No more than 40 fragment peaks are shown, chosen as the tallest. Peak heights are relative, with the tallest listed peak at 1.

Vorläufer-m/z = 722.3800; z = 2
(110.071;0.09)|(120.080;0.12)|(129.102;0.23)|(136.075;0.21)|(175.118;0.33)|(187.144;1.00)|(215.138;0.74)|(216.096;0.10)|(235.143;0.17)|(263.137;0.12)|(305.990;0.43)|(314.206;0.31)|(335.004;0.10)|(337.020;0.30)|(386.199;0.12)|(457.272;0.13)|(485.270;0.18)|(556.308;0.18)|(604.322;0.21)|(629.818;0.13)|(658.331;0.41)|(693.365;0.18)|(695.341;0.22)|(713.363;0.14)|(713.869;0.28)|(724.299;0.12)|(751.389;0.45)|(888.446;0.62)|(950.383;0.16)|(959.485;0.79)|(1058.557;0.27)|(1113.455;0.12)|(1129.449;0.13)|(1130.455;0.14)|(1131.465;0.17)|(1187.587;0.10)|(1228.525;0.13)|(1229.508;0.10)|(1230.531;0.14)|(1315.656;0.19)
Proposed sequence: KGAEVAHFMNALR
Reliability: 99%
Modifications: none; Chemical formula: C63H102N20O17S; Monoisotopic mass: 1442.7453 Da; Error: +0.1 ppm; Intensity explained: 48%; Protein: 5'-nucleotidase (NT5E, P21589); Location: 97-109; Taxon: Homo sapiens; Measured neutral mass: 1442.745 Da
Peak labels:
(110.071;0.09) <immonium H>|(120.080;0.12) <immonium F>|(129.102;0.23) <none>|(136.075;0.21) <none>|(175.118;0.33) <y_1>|(187.144;1.00) <none>|(215.138;0.74) <none>|(216.096;0.10) <none>|(235.143;0.17) <none>|(263.137;0.12) <none>|(305.990;0.43) <none>|(314.206;0.31) <none>|(335.004;0.10) <none>|(337.020;0.30) <none>|(386.199;0.12) <b_4>|(457.272;0.13) <a_5>|(485.270;0.18) <b_5>|(556.308;0.18) <b_6>|(604.322;0.21) <y_5>|(629.818;0.13) <y_11^2>|(658.331;0.41) <y_12^2>|(693.365;0.18) <b_7>|(695.341;0.22) <none>|(713.363;0.14) <none>|(713.869;0.28) <precursor-NH3^2>|(724.299;0.12) <none>|(751.389;0.45) <y_6>|(888.446;0.62) <y_7>|(950.383;0.16) <none>|(959.485;0.79) <y_8>|(1058.557;0.27) <y_9>|(1113.455;0.12) <none>|(1129.449;0.13) <none>|(1130.455;0.14) <none>|(1131.465;0.17) <none>|(1187.587;0.10) <y_10>|(1228.525;0.13) <none>|(1229.508;0.10) <none>|(1230.531;0.14) <none>|(1315.656;0.19) <y_12>

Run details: The sample was sourced from Homo sapiens. Frag. method: HCD.